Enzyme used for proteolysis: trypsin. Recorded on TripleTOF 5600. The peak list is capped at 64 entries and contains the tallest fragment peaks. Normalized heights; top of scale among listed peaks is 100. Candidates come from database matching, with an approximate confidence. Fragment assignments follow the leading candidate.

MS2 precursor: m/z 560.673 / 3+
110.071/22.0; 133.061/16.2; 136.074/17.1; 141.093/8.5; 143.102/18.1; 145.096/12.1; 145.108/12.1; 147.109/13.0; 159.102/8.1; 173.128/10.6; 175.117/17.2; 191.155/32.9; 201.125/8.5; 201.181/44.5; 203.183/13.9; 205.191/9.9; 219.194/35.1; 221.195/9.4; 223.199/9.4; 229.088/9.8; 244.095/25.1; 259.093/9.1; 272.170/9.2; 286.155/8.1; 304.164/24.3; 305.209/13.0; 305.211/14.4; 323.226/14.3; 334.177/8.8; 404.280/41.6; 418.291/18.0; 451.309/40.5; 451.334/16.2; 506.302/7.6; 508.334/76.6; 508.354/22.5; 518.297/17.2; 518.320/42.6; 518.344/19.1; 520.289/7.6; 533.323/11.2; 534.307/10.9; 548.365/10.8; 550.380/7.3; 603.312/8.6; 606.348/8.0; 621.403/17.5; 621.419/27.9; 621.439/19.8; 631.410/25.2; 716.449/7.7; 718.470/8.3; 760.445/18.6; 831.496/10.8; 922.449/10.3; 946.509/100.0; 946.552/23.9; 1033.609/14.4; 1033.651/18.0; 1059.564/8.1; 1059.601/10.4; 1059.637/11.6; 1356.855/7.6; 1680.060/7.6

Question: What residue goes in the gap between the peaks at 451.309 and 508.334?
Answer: The spacing comes out at 57.025. That corresponds to glycine (G), residue mass 57.021.

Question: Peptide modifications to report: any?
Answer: Modified: yes (an iTRAQ 8-plex tag on the N-terminus and an iTRAQ 8-plex tag on K10).

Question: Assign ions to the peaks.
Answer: 451.31: y1, 508.33: y2, 621.42: y3, 404.28: b1, 518.32: b2, 631.41: b3, 760.45: b4, 831.50: b5, 946.51: b6, 1059.60: b7, 305.21: whole tag

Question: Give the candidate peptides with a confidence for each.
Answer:
1. [iTRAQ8plex]-VNLEADILGK[iTRAQ8plex], probability 0.99

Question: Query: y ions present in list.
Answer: y1, y2 and y3.

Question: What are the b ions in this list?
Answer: b1, b2, b3, b4, b5, b6 and b7.

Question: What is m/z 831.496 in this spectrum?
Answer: The peak at m/z 831.496 comes from b5, that is, the first 5 residues (VNLEA), charge 1+.

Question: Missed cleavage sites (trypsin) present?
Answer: No missed sites.